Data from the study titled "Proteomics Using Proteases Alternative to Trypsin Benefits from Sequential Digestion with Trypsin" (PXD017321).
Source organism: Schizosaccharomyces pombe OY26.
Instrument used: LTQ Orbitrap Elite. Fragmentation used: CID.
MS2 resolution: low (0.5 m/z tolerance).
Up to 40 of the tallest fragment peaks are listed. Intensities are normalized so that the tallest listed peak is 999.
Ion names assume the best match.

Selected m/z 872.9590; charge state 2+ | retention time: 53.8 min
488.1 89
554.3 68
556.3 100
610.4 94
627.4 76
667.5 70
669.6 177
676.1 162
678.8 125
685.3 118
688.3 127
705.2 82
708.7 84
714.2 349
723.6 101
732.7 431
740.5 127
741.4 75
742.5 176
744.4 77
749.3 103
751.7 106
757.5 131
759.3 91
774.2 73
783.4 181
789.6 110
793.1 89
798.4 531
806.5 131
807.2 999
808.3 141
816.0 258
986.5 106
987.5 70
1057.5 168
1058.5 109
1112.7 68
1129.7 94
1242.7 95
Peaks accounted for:
- b4, 488.1
- y7, 688.3
- b13^2, 714.2
- b6, 744.4
- b14^2, 757.5
- y8, 759.3
- b15^2, 807.2
- b8, 986.5
- b8 iso1, 987.5
- b9, 1057.5
- b9 iso1, 1058.5
- y11-NH3, 1112.7
- y11, 1129.7
- b11, 1242.7
Leading candidate: DENEKKELAGKLASVN (prob. 99%)
Molecular formula: C73H125N21O28; Bond coverage: 9 of 15; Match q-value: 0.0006; From protein: Acetyl-CoA carboxylase (cut6, P78820); Order taken from the database: D1-E4, E7-L8, G10-K11, L12-A13